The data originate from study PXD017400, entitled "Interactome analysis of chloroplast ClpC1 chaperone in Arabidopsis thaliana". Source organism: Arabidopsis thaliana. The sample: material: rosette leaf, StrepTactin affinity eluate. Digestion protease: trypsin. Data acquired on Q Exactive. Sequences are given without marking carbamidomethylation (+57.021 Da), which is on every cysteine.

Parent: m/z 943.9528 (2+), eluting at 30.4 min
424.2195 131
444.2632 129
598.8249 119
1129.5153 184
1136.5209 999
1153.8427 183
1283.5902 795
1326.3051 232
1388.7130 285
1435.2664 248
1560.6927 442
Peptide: ALAANYFGSEESMLRLD
Confidence: weak
Runners-up: nothing close
Fragment matches: 1136.5209: y_10 | 1283.5902: y_11 +F | 1560.6927: y_13 +NY | 424.2195: b_5-NH3